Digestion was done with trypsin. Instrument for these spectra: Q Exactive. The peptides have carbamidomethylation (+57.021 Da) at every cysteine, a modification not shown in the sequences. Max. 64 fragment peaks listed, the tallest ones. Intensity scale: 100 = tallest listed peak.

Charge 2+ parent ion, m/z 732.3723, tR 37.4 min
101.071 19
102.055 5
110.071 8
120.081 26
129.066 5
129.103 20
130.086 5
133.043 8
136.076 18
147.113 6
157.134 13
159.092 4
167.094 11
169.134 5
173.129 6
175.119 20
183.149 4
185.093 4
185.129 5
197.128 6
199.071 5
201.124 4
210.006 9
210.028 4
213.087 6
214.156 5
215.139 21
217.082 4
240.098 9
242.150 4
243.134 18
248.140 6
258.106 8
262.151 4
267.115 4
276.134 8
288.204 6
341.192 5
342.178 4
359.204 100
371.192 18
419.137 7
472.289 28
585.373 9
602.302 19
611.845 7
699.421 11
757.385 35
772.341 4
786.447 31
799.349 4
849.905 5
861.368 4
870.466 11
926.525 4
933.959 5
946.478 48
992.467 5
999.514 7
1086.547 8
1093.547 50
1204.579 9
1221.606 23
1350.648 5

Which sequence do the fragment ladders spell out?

Given a precursor m/z of 732.3723 and a charge of 2+, the neutral mass equals 1462.730 Da.

y ions in order from the C-terminus, measured from water plus a proton (19.018):
y1 175.119: +156.101 = R
y2 262.151: +87.032 = S
y3 359.204: +97.053 = P
y4 472.289: +113.085 = L/I
y5 585.373: +113.084 = L/I
y6 699.421: +114.048 = N
y7 786.447: +87.026 = S
y8 946.478: +160.031 = C(+57.02)
y9 1093.547: +147.069 = F
y10 1221.606: +128.059 = Q
y11 1350.648: +129.042 = E
From: last y ion; to: whole peptide (MH+); difference: 113.09 = L/I

b ladder, starting at 1.007 for a proton, read from the N-terminus:
b2 243.134: +242.127 = a mass that would fit E + L/I, or K + N
b3 371.192: +128.058 = Q

Peptide matched to the spectrum: IEQFCSNLLPSR, computed mass 1462.724 Da. These steps cannot tell L from I.

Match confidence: firm
Peak assignments:
- 175.119: y1
- 262.151: y2
- 359.204: y3
- 472.289: y4
- 585.373: y5
- 699.421: y6
- 786.447: y7
- 946.478: y8
- 1093.547: y9
- 1221.606: y10
- 1350.648: y11
- 243.134: b2
- 371.192: b3
- 341.192: y3-H2O
- 342.178: y3-NH3
- 1204.579: y10-NH3
- 602.302: y10-H2O^2
- 215.139: a2
- 185.093: internal-PS
- 248.140: internal-QF-CO
- 276.134: internal-QF
- 101.071: imm(Q)
- 102.055: imm(E)
- 120.081: imm(F)
- 133.043: imm(C(cam))